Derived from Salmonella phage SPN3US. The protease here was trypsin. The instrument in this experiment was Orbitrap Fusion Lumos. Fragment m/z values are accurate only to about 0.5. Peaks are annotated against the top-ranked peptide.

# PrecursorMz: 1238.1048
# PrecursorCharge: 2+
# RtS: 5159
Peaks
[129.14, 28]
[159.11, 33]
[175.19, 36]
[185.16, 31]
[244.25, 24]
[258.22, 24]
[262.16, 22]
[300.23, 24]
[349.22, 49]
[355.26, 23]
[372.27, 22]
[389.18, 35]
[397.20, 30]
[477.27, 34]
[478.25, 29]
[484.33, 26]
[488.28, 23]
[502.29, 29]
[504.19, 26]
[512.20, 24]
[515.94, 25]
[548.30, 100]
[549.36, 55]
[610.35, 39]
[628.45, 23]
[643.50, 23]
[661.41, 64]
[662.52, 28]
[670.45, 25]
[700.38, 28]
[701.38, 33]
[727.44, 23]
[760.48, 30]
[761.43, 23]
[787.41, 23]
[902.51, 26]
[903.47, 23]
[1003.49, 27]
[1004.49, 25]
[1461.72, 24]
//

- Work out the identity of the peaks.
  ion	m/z
immonium W	159.11
y(1)	175.19
b(2)	185.16
a(3) or y(2)-H2O	244.25
y(2)	262.16
y(3)	349.22
b(4)-H2O	355.26
y(4)	477.27
b(5)-H2O	484.33
b(5)	502.29
y(5)	548.30
y(6)	661.41
y(6) isotope	662.52
b(6)-H2O	670.45
y(7)	760.48
b(7)	787.41
b(8)	902.51
y(9)	1003.49

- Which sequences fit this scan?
  - LASTEWVDIVNEDNEVIAQSSR [0.99]

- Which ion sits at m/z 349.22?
  That peak, m/z 349.22, is y(3): the last 3 residues (SSR), charge 1+.

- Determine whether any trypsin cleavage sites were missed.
  The peptide contains none.

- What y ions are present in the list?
  y1, y2, y3, y4, y5, y6, y7 and y9.

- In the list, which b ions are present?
  b2, b5, b7 and b8.